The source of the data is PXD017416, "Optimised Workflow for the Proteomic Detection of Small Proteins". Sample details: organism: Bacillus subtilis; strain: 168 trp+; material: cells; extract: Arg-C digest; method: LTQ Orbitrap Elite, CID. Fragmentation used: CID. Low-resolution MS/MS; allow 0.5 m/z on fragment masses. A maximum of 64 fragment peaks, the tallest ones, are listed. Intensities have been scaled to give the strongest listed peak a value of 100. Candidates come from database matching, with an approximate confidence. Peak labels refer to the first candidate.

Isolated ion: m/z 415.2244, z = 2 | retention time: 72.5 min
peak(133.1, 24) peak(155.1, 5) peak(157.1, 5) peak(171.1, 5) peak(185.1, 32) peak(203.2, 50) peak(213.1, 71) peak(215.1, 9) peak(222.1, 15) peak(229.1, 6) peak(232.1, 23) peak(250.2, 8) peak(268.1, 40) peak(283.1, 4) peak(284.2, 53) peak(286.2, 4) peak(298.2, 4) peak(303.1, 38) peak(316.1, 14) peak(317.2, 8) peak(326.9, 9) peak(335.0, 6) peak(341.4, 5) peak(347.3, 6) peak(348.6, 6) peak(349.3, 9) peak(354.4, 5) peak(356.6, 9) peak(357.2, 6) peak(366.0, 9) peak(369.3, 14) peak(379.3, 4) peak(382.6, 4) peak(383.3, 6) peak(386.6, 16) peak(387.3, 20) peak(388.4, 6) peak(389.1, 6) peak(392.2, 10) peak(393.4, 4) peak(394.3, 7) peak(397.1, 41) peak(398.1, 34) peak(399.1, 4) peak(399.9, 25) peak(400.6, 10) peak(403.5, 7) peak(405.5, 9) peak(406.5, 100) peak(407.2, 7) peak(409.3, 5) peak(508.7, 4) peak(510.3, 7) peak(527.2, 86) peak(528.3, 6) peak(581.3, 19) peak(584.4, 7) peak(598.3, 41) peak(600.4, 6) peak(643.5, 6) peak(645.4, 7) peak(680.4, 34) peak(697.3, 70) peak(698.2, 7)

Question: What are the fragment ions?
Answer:
- y1, 133.1
- y2, 232.1
- y3, 303.1
- b2, 185.1
- b5, 527.2
- b6, 598.3
- b7, 697.3
- y2-NH3, 215.1
- b4-NH3, 397.1
- b5-NH3, 510.3
- b6-NH3, 581.3
- b7-NH3, 680.4
- a2, 157.1
- prec-H2O++, 406.5
- b5 isotope, 528.3
- b7 isotope, 698.2

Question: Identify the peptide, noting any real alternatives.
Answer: AIDNLAVN 95%

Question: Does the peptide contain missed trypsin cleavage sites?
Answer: No, none.

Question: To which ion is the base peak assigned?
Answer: The ion observed at m/z 406.5 is prec-H2O++. It represents the whole peptide after loss of water.